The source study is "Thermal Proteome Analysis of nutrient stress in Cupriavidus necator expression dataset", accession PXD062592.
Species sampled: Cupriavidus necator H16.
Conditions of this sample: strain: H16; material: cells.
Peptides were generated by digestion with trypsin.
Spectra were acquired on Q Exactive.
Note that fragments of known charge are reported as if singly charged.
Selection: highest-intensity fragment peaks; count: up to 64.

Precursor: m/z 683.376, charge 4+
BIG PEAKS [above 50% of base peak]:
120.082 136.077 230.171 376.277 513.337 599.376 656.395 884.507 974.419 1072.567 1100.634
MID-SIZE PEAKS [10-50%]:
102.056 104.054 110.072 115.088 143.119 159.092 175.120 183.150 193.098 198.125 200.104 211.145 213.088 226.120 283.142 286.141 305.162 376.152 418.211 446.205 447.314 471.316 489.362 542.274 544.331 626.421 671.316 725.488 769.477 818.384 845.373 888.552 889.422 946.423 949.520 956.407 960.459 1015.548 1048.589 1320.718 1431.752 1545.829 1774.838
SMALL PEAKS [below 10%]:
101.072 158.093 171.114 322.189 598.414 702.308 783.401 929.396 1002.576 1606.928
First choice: (tmt)-AGLQGLDMGIPQGYPDYVLHK(tmt)
Confidence in the match: 0.99
Other possibilities: none close
Bonds covered: 15 of 20
Species: Cupriavidus necator
Neutral mass: 2729.475 Da
Fragment assignments:
- y1, 376.277
- y7, 1100.634
- b9, 1072.567
- b7, 884.507
- y2, 513.337
- b5, 656.395
- tag ion, 230.171
- imm(Y), 136.077
- b4, 599.376
- y11, 1545.829
- PQG internal, 283.142
- y3, 626.421
- PQ internal, 226.120
- imm(M), 104.054
- y9, 1320.718
- b3, 471.316
- imm(H), 110.072
- y5, 888.552
- GL-CO internal, 143.119
- IP-CO internal, 183.150
- YPD internal, 376.152
- IP internal, 211.145
- b6, 769.477
- PQGY internal, 446.205
- PD internal, 213.088
- GLD internal, 286.141
- PQ-CO internal, 198.125
- b8, 1015.548
- y4, 725.488
- y10-NH3, 1431.752
- imm(Q), 101.072
- GL internal, 171.114